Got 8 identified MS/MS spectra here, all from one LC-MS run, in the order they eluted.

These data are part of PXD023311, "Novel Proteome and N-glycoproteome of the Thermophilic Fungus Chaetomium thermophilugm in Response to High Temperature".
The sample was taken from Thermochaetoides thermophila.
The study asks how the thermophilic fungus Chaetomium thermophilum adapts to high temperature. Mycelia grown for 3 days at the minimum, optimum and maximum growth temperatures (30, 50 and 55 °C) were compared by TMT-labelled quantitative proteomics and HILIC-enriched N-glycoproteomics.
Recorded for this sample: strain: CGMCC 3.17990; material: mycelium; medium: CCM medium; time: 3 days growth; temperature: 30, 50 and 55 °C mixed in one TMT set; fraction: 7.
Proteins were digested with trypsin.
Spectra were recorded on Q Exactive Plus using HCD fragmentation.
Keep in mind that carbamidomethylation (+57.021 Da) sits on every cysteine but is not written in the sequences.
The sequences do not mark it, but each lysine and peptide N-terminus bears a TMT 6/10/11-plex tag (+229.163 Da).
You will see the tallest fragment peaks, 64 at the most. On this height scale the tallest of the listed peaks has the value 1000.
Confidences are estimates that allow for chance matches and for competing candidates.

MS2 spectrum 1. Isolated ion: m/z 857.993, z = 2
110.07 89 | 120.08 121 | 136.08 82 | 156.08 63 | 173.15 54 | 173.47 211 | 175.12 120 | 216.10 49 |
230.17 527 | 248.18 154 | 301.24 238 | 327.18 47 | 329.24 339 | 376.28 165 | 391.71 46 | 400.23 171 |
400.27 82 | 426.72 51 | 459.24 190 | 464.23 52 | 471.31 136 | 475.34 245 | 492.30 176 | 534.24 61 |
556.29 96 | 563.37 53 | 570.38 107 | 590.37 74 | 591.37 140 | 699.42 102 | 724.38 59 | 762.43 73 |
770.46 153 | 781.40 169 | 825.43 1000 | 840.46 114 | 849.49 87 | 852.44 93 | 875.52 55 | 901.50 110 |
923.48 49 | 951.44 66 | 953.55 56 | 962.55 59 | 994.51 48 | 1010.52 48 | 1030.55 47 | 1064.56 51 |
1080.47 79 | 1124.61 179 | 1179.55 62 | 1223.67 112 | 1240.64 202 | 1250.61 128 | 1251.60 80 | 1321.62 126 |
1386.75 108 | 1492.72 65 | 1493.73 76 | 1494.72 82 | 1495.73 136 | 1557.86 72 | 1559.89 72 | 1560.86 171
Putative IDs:
1) VYVGNLSYDVK - 99%
Theoretical neutral mass: 1713.9707 Da | Bonds covered: 9 of 10 | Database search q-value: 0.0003 | Protein's organism: Chaetomium thermophilum | Neutral mass: 1713.971 Da
Interpreted peaks:
110.07 89 n/a | 120.08 121 n/a | 136.08 82 imm Y | 156.08 63 n/a | 173.15 54 n/a | 173.47 211 n/a | 175.12 120 n/a | 216.10 49 n/a |
230.17 527 whole tag | 248.18 154 n/a | 301.24 238 a(1) | 327.18 47 n/a | 329.24 339 b(1) | 376.28 165 y(1) | 391.71 46 n/a | 400.23 171 n/a |
400.27 82 n/a | 426.72 51 n/a | 459.24 190 n/a | 464.23 52 n/a | 471.31 136 n/a | 475.34 245 y(2) | 492.30 176 b(2) | 534.24 61 n/a |
556.29 96 n/a | 563.37 53 a(3) | 570.38 107 n/a | 590.37 74 y(3) | 591.37 140 b(3) | 699.42 102 n/a | 724.38 59 n/a | 762.43 73 b(5) |
770.46 153 n/a | 781.40 169 n/a | 825.43 1000 n/a | 840.46 114 y(5) | 849.49 87 n/a | 852.44 93 n/a | 875.52 55 b(6) | 901.50 110 n/a |
923.48 49 n/a | 951.44 66 n/a | 953.55 56 y(6) | 962.55 59 b(7) | 994.51 48 n/a | 1010.52 48 n/a | 1030.55 47 n/a | 1064.56 51 n/a |
1080.47 79 n/a | 1124.61 179 y(8) | 1179.55 62 n/a | 1223.67 112 y(9) | 1240.64 202 b(9) | 1250.61 128 n/a | 1251.60 80 n/a | 1321.62 126 n/a |
1386.75 108 y(10) | 1492.72 65 n/a | 1493.73 76 n/a | 1494.72 82 n/a | 1495.73 136 n/a | 1557.86 72 n/a | 1559.89 72 n/a | 1560.86 171 n/a

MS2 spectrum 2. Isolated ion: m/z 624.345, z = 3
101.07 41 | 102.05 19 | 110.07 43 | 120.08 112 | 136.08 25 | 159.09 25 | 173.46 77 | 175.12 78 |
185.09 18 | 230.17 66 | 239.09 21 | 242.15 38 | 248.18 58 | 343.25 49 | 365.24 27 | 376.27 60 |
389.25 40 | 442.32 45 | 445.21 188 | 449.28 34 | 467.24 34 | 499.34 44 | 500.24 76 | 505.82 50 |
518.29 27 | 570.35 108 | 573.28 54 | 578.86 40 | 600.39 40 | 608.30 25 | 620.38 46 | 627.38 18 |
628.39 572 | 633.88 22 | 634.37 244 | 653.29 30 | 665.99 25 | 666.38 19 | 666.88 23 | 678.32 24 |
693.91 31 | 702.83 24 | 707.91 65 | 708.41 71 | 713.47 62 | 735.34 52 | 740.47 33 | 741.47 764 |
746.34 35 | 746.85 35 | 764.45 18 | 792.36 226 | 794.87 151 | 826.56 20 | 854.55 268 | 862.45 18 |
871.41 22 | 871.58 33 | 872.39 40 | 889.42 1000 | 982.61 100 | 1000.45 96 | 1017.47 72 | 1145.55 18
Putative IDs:
1) IVGELLQPGGCETLR - 99%
Theoretical neutral mass: 1870.0185 Da | Bonds covered: 13 of 14 | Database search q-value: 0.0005 | Protein's organism: Chaetomium thermophilum | Neutral mass: 1870.013 Da
Interpreted peaks:
101.07 41 imm Q | 102.05 19 imm E | 110.07 43 n/a | 120.08 112 n/a | 136.08 25 n/a | 159.09 25 n/a | 173.46 77 n/a | 175.12 78 y(1) |
185.09 18 n/a | 230.17 66 whole tag | 239.09 21 n/a | 242.15 38 internal LQ | 248.18 58 n/a | 343.25 49 b(1) | 365.24 27 n/a | 376.27 60 n/a |
389.25 40 y(3) | 442.32 45 b(2) | 445.21 188 y(8)++ | 449.28 34 n/a | 467.24 34 n/a | 499.34 44 b(3) | 500.24 76 y(9)-H2O++ | 505.82 50 n/a |
518.29 27 y(4) | 570.35 108 n/a | 573.28 54 n/a | 578.86 40 n/a | 600.39 40 a(4) | 608.30 25 n/a | 620.38 46 n/a | 627.38 18 n/a |
628.39 572 b(4) | 633.88 22 n/a | 634.37 244 n/a | 653.29 30 n/a | 665.99 25 n/a | 666.38 19 n/a | 666.88 23 n/a | 678.32 24 y(5) |
693.91 31 n/a | 702.83 24 n/a | 707.91 65 n/a | 708.41 71 n/a | 713.47 62 a(5) | 735.34 52 y(6) | 740.47 33 n/a | 741.47 764 b(5) |
746.34 35 n/a | 746.85 35 n/a | 764.45 18 n/a | 792.36 226 y(7) | 794.87 151 n/a | 826.56 20 a(6) | 854.55 268 b(6) | 862.45 18 n/a |
871.41 22 y(8)-H2O | 871.58 33 n/a | 872.39 40 y(8)-NH3 | 889.42 1000 y(8) | 982.61 100 b(7) | 1000.45 96 y(9)-NH3 | 1017.47 72 y(9) | 1145.55 18 n/a

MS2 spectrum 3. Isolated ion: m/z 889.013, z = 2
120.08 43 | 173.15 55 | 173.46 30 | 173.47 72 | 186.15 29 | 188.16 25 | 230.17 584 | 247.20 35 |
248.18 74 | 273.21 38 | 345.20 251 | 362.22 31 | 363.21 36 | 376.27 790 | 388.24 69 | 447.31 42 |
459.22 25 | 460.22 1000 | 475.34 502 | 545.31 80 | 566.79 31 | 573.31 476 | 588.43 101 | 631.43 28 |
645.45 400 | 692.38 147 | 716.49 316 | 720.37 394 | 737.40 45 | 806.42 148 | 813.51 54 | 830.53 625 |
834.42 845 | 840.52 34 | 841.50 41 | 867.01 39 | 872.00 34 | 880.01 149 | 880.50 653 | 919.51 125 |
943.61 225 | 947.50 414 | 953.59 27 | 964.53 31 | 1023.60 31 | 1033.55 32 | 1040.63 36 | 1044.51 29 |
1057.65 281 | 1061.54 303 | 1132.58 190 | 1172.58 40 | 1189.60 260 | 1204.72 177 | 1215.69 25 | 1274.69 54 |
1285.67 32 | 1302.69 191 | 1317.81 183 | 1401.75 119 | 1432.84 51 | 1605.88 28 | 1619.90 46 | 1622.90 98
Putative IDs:
1) DDLFNINAGIVK - 99%
Theoretical neutral mass: 1776.0187 Da | Bonds covered: 11 of 11 | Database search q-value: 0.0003 | Protein's organism: Chaetomium thermophilum | Neutral mass: 1776.011 Da
Interpreted peaks:
120.08 43 imm F | 173.15 55 n/a | 173.46 30 n/a | 173.47 72 n/a | 186.15 29 n/a | 188.16 25 n/a | 230.17 584 whole tag | 247.20 35 n/a |
248.18 74 n/a | 273.21 38 n/a | 345.20 251 b(1) | 362.22 31 n/a | 363.21 36 n/a | 376.27 790 y(1) | 388.24 69 n/a | 447.31 42 n/a |
459.22 25 n/a | 460.22 1000 b(2) | 475.34 502 y(2) | 545.31 80 a(3) | 566.79 31 n/a | 573.31 476 b(3) | 588.43 101 y(3) | 631.43 28 n/a |
645.45 400 y(4) | 692.38 147 a(4) | 716.49 316 y(5) | 720.37 394 b(4) | 737.40 45 n/a | 806.42 148 a(5) | 813.51 54 y(6)-NH3 | 830.53 625 y(6) |
834.42 845 b(5) | 840.52 34 n/a | 841.50 41 n/a | 867.01 39 n/a | 872.00 34 n/a | 880.01 149 precursor-H2O++ | 880.50 653 precursor-NH3++ | 919.51 125 a(6) |
943.61 225 y(7) | 947.50 414 b(6) | 953.59 27 n/a | 964.53 31 n/a | 1023.60 31 n/a | 1033.55 32 a(7) | 1040.63 36 y(8)-NH3 | 1044.51 29 b(7)-NH3 |
1057.65 281 y(8) | 1061.54 303 b(7) | 1132.58 190 b(8) | 1172.58 40 b(9)-NH3 | 1189.60 260 b(9) | 1204.72 177 y(9) | 1215.69 25 n/a | 1274.69 54 a(10) |
1285.67 32 b(10)-NH3 | 1302.69 191 b(10) | 1317.81 183 y(10) | 1401.75 119 b(11) | 1432.84 51 y(11) | 1605.88 28 n/a | 1619.90 46 n/a | 1622.90 98 n/a

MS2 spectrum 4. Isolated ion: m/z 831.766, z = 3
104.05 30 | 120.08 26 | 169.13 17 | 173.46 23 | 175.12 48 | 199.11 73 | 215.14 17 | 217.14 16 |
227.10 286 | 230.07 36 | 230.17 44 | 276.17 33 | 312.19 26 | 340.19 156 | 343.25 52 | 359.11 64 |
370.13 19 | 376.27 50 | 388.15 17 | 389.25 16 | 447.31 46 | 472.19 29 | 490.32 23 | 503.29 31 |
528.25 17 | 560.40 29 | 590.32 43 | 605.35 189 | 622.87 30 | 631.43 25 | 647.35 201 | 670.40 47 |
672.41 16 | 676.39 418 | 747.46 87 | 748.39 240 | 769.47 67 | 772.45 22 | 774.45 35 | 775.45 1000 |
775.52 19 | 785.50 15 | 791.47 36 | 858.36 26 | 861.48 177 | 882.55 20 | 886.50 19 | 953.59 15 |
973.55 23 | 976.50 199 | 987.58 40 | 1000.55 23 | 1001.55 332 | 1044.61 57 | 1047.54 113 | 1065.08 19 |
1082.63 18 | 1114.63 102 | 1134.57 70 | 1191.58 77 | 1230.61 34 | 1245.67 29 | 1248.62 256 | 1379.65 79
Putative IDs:
1) IFDAVPELMGGSADLTGSNLTR - 99%
Theoretical neutral mass: 2492.2784 Da | Bonds covered: 19 of 21 | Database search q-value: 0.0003 | Protein's organism: Chaetomium thermophilum | Neutral mass: 2492.276 Da
Interpreted peaks:
104.05 30 imm M | 120.08 26 imm F | 169.13 17 n/a | 173.46 23 n/a | 175.12 48 y(1) | 199.11 73 internal PE-CO | 215.14 17 internal LT | 217.14 16 n/a |
227.10 286 internal PE | 230.07 36 n/a | 230.17 44 whole tag | 276.17 33 y(2) | 312.19 26 n/a | 340.19 156 internal PEL | 343.25 52 b(1) | 359.11 64 n/a |
370.13 19 n/a | 376.27 50 n/a | 388.15 17 n/a | 389.25 16 y(3) | 447.31 46 n/a | 472.19 29 n/a | 490.32 23 b(2) | 503.29 31 y(4) |
528.25 17 internal PELMG | 560.40 29 n/a | 590.32 43 y(5) | 605.35 189 b(3) | 622.87 30 n/a | 631.43 25 n/a | 647.35 201 y(6) | 670.40 47 n/a |
672.41 16 n/a | 676.39 418 b(4) | 747.46 87 a(5) | 748.39 240 y(7) | 769.47 67 n/a | 772.45 22 n/a | 774.45 35 n/a | 775.45 1000 b(5) |
775.52 19 n/a | 785.50 15 n/a | 791.47 36 n/a | 858.36 26 n/a | 861.48 177 y(8) | 882.55 20 n/a | 886.50 19 n/a | 953.59 15 n/a |
973.55 23 a(7) | 976.50 199 y(9) | 987.58 40 n/a | 1000.55 23 n/a | 1001.55 332 b(7) | 1044.61 57 n/a | 1047.54 113 y(10) | 1065.08 19 n/a |
1082.63 18 n/a | 1114.63 102 b(8) | 1134.57 70 y(11) | 1191.58 77 n/a | 1230.61 34 y(13)-H2O | 1245.67 29 b(9) | 1248.62 256 y(13) | 1379.65 79 y(14)

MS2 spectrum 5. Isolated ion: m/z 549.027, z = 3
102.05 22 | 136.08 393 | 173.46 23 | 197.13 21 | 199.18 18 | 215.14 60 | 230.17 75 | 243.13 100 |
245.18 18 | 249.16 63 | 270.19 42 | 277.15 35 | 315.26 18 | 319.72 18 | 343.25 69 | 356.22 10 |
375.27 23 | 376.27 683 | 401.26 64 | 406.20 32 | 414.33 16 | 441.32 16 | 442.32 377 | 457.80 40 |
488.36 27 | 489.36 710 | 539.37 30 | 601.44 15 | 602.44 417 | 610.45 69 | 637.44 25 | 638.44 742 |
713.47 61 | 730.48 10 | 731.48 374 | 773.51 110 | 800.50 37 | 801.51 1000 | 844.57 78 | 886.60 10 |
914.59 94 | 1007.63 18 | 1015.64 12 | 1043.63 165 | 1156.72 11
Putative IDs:
1) LVPVYIELLK - 99%
Theoretical neutral mass: 1644.0632 Da | Bonds covered: 9 of 9 | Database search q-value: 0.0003 | Protein's organism: Chaetomium thermophilum | Neutral mass: 1644.059 Da
Interpreted peaks:
102.05 22 imm E | 136.08 393 imm Y | 173.46 23 n/a | 197.13 21 internal VP | 199.18 18 n/a | 215.14 60 internal IE-CO | 230.17 75 whole tag | 243.13 100 internal IE |
245.18 18 y(2)++ | 249.16 63 internal YI-CO | 270.19 42 n/a | 277.15 35 internal YI | 315.26 18 a(1) | 319.72 18 n/a | 343.25 69 b(1) | 356.22 10 internal IEL |
375.27 23 n/a | 376.27 683 y(1) | 401.26 64 n/a | 406.20 32 internal YIE | 414.33 16 a(2) | 441.32 16 n/a | 442.32 377 b(2) | 457.80 40 n/a |
488.36 27 n/a | 489.36 710 y(2) | 539.37 30 b(3) | 601.44 15 n/a | 602.44 417 y(3) | 610.45 69 a(4) | 637.44 25 n/a | 638.44 742 b(4) |
713.47 61 y(4)-H2O | 730.48 10 n/a | 731.48 374 y(4) | 773.51 110 a(5) | 800.50 37 n/a | 801.51 1000 b(5) | 844.57 78 y(5) | 886.60 10 a(6) |
914.59 94 b(6) | 1007.63 18 y(6) | 1015.64 12 a(7) | 1043.63 165 b(7) | 1156.72 11 b(8)

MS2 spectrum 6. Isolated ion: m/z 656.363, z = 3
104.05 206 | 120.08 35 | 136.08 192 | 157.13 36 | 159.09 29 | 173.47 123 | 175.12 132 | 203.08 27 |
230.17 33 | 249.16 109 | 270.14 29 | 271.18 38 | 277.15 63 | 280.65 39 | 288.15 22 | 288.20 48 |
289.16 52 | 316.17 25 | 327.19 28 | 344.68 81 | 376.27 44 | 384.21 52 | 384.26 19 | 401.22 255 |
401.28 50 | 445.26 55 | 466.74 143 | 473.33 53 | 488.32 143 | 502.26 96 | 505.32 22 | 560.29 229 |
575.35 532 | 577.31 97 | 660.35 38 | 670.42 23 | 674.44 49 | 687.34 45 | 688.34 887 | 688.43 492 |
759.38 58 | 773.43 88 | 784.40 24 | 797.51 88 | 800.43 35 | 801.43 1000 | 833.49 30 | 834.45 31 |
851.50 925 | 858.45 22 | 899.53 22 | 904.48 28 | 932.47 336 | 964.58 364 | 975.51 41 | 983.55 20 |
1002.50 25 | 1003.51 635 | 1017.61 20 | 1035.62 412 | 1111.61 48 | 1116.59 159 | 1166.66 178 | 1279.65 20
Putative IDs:
1) TNDQLMAIYLSSLIR - 99%
Theoretical neutral mass: 1966.0760 Da | Bonds covered: 13 of 14 | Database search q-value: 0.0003 | Protein's organism: Chaetomium thermophilum | Neutral mass: 1966.067 Da
Interpreted peaks:
104.05 206 imm M | 120.08 35 n/a | 136.08 192 imm Y | 157.13 36 n/a | 159.09 29 n/a | 173.47 123 n/a | 175.12 132 y(1) | 203.08 27 internal MA |
230.17 33 whole tag | 249.16 109 internal IY-CO | 270.14 29 internal LSS-H2O | 271.18 38 y(2)-NH3 | 277.15 63 internal IY | 280.65 39 n/a | 288.15 22 internal LSS | 288.20 48 y(2) |
289.16 52 n/a | 316.17 25 internal LMA | 327.19 28 n/a | 344.68 81 n/a | 376.27 44 n/a | 384.21 52 n/a | 384.26 19 y(3)-NH3 | 401.22 255 n/a |
401.28 50 y(3) | 445.26 55 b(2) | 466.74 143 n/a | 473.33 53 n/a | 488.32 143 y(4) | 502.26 96 n/a | 505.32 22 n/a | 560.29 229 b(3) |
575.35 532 y(5) | 577.31 97 n/a | 660.35 38 a(4) | 670.42 23 y(6)-H2O | 674.44 49 n/a | 687.34 45 n/a | 688.34 887 b(4) | 688.43 492 y(6) |
759.38 58 n/a | 773.43 88 a(5) | 784.40 24 b(5)-NH3 | 797.51 88 n/a | 800.43 35 n/a | 801.43 1000 b(5) | 833.49 30 y(7)-H2O | 834.45 31 n/a |
851.50 925 y(7) | 858.45 22 n/a | 899.53 22 n/a | 904.48 28 a(6) | 932.47 336 b(6) | 964.58 364 y(8) | 975.51 41 a(7) | 983.55 20 n/a |
1002.50 25 n/a | 1003.51 635 b(7) | 1017.61 20 y(9)-H2O | 1035.62 412 y(9) | 1111.61 48 n/a | 1116.59 159 b(8) | 1166.66 178 y(10) | 1279.65 20 b(9)

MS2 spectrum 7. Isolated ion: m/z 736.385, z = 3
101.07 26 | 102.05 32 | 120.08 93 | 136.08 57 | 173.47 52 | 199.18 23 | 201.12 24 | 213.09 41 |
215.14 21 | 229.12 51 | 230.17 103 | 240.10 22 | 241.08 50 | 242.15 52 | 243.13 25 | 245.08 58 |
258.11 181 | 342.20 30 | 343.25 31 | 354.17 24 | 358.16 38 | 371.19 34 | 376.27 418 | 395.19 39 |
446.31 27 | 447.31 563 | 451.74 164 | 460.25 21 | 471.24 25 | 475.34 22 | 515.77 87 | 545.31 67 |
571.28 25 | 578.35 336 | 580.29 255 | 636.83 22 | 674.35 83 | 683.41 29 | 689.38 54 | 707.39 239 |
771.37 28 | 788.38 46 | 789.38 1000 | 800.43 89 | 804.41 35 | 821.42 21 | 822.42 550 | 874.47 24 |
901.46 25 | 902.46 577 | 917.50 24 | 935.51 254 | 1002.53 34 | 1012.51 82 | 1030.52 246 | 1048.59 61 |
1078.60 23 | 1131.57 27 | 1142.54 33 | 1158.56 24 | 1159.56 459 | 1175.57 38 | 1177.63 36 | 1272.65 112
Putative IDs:
1) ISDEDLQELLDEMAK - 99%
Theoretical neutral mass: 2206.1445 Da | Bonds covered: 13 of 14 | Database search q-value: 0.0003 | Protein's organism: Chaetomium thermophilum | Neutral mass: 2206.133 Da
Interpreted peaks:
101.07 26 imm Q | 102.05 32 imm E | 120.08 93 n/a | 136.08 57 n/a | 173.47 52 n/a | 199.18 23 n/a | 201.12 24 internal DL-CO | 213.09 41 n/a |
215.14 21 internal EL-CO | 229.12 51 internal DL | 230.17 103 whole tag | 240.10 22 internal QE-H2O | 241.08 50 n/a | 242.15 52 internal LQ | 243.13 25 internal EL | 245.08 58 internal DE |
258.11 181 internal QE | 342.20 30 internal LLD | 343.25 31 b(1) | 354.17 24 n/a | 358.16 38 internal EDL | 371.19 34 internal LQE | 376.27 418 y(1) | 395.19 39 n/a |
446.31 27 n/a | 447.31 563 y(2) | 451.74 164 n/a | 460.25 21 n/a | 471.24 25 internal ELLD | 475.34 22 n/a | 515.77 87 n/a | 545.31 67 b(3) |
571.28 25 n/a | 578.35 336 y(3) | 580.29 255 n/a | 636.83 22 n/a | 674.35 83 b(4) | 683.41 29 n/a | 689.38 54 y(4)-H2O | 707.39 239 y(4) |
771.37 28 b(5)-H2O | 788.38 46 n/a | 789.38 1000 b(5) | 800.43 89 n/a | 804.41 35 y(5)-H2O | 821.42 21 n/a | 822.42 550 y(5) | 874.47 24 a(6) |
901.46 25 n/a | 902.46 577 b(6) | 917.50 24 y(6)-H2O | 935.51 254 y(6) | 1002.53 34 a(7) | 1012.51 82 b(7)-H2O | 1030.52 246 b(7) | 1048.59 61 y(7) |
1078.60 23 n/a | 1131.57 27 a(8) | 1142.54 33 b(8)-NH3 | 1158.56 24 n/a | 1159.56 459 b(8) | 1175.57 38 n/a | 1177.63 36 y(8) | 1272.65 112 b(9)

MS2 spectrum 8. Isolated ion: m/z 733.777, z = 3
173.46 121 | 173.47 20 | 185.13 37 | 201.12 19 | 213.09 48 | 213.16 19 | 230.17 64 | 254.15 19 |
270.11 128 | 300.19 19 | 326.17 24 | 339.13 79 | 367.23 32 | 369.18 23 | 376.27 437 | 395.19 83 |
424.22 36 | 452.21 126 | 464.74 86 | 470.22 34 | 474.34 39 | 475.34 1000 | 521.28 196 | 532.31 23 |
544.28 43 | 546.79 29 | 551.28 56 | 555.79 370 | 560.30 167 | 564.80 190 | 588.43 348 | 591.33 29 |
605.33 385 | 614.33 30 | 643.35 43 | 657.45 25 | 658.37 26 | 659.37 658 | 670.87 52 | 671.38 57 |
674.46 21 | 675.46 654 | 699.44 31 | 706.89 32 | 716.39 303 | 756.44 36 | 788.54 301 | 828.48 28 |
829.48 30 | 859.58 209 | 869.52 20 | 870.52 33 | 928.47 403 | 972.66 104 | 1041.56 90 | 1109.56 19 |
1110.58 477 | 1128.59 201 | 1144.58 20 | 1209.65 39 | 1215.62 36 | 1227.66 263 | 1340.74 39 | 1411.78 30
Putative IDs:
1) GCIVGPDLSVLALSIVK - 99%
Theoretical neutral mass: 2198.3114 Da | Bonds covered: 13 of 16 | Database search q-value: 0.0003 | Protein's organism: Chaetomium thermophilum | Neutral mass: 2198.309 Da
Interpreted peaks:
173.46 121 n/a | 173.47 20 n/a | 185.13 37 internal LA | 201.12 19 internal LS | 213.09 48 internal PD | 213.16 19 internal IV | 230.17 64 whole tag | 254.15 19 internal VGP |
270.11 128 internal GPD | 300.19 19 internal LSV | 326.17 24 internal PDL | 339.13 79 n/a | 367.23 32 internal IVGP | 369.18 23 internal VGPD | 376.27 437 y(1) | 395.19 83 n/a |
424.22 36 n/a | 452.21 126 n/a | 464.74 86 n/a | 470.22 34 n/a | 474.34 39 n/a | 475.34 1000 y(2) | 521.28 196 n/a | 532.31 23 a(3) |
544.28 43 n/a | 546.79 29 n/a | 551.28 56 n/a | 555.79 370 n/a | 560.30 167 b(3) | 564.80 190 n/a | 588.43 348 y(3) | 591.33 29 n/a |
605.33 385 n/a | 614.33 30 n/a | 643.35 43 n/a | 657.45 25 y(4)-H2O | 658.37 26 n/a | 659.37 658 b(4) | 670.87 52 n/a | 671.38 57 n/a |
674.46 21 n/a | 675.46 654 y(4) | 699.44 31 n/a | 706.89 32 n/a | 716.39 303 b(5) | 756.44 36 n/a | 788.54 301 y(5) | 828.48 28 n/a |
829.48 30 n/a | 859.58 209 y(6) | 869.52 20 n/a | 870.52 33 n/a | 928.47 403 b(7) | 972.66 104 y(7) | 1041.56 90 b(8) | 1109.56 19 n/a |
1110.58 477 b(9)-H2O | 1128.59 201 b(9) | 1144.58 20 n/a | 1209.65 39 b(10)-H2O | 1215.62 36 n/a | 1227.66 263 b(10) | 1340.74 39 b(11) | 1411.78 30 b(12)
Probably co-isolated: IWGIEEADAILLVGTNPR (3+), giving 544.28 (y(5)), 643.35 (y(6)), 699.44 (b(4)), 756.44 (y(7)), 828.48 (b(5)), 869.52 (y(8))